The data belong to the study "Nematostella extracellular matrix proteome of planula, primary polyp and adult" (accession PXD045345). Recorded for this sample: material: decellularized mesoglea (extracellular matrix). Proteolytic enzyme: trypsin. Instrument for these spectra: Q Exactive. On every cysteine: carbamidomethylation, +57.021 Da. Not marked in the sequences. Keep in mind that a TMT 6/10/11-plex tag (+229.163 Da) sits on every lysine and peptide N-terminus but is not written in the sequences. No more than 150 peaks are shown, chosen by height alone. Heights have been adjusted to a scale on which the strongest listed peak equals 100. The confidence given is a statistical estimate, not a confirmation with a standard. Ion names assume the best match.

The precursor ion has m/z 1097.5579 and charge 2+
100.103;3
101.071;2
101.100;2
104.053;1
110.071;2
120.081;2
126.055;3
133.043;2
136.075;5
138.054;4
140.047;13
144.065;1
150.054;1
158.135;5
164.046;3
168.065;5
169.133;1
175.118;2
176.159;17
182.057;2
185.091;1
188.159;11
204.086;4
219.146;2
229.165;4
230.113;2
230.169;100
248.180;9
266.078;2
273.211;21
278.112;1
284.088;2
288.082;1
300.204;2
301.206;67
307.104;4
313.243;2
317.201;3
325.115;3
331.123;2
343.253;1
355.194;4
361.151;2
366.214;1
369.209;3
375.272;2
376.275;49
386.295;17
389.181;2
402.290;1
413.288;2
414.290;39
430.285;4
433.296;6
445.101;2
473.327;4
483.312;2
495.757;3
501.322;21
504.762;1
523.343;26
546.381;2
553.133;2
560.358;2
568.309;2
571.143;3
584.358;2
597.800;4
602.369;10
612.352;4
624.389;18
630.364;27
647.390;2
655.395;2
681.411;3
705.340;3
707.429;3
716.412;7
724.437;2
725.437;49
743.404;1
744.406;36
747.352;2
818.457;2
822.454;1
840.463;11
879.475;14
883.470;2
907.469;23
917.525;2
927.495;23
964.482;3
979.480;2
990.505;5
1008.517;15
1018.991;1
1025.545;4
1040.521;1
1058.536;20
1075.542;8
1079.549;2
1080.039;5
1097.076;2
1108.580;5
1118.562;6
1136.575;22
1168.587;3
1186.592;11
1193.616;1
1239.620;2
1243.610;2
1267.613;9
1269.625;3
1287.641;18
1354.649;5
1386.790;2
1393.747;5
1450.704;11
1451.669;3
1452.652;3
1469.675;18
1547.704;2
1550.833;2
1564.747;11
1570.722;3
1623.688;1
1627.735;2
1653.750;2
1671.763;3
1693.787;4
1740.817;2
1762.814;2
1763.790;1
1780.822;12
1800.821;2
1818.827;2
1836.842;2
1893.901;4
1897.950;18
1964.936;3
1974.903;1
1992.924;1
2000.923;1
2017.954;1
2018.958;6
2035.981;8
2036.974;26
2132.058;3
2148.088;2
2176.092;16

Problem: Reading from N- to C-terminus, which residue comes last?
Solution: Residue: lysine (K).

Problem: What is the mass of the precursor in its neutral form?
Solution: The m/z less the proton mass (1.00728), all multiplied by 2, is 2193.101 Da.

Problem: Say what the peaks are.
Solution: 376.28 (y1 +K), 523.34 (y2 +F), 624.39 (y3 +T), 725.44 (y4 +T), 840.46 (y5 +D), 927.50 (y6 +S), 1058.54 (y7 +M), 1186.59 (y8 +Q), 1287.64 (y9 +T), 1450.70 (y10 +Y), 1564.75 (y11 +N), 1693.79 (y12 +E), 1780.82 (y13 +S), 1893.90 (y14 +I), 301.21 (b1 +A), 414.29 (b2 +I), 501.32 (b3 +S), 630.36 (b4 +E), 744.41 (b5 +N), 907.47 (b6 +Y), 1008.52 (b7 +T), 1136.58 (b8 +Q), 1267.61 (b9 +M), 1354.65 (b10 +S), 1469.68 (b11 +D), 1570.72 (b12 +T), 1671.76 (b13 +T), 1818.83 (b14 +F), 707.43 (y4-H2O), 822.45 (y5-H2O), 1040.52 (y7-H2O), 1168.59 (y8-H2O), 1269.63 (y9-H2O), 1762.81 (y13-H2O), 1763.79 (y13-NH3), 483.31 (b3-H2O), 612.35 (b4-H2O), 990.51 (b7-H2O), 1118.56 (b8-H2O), 1451.67 (b11-H2O), 1452.65 (b11-NH3), 1653.75 (b13-H2O), 1800.82 (b14-H2O), 273.21 (a1), 386.30 (a2), 473.33 (a3), 602.37 (a4), 716.41 (a5), 879.48 (a6), 1108.58 (a8), 1239.62 (a9), 230.11 (int TQ), 278.11 (int NY), 331.12 (int SEN), 361.15 (int TQM), 101.07 (imm. Q), 104.05 (imm. M), 120.08 (imm. F), 136.08 (imm. Y), 230.17 (cleaved tag)

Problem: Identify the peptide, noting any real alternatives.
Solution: AISENYTQMSDTTFK, 99%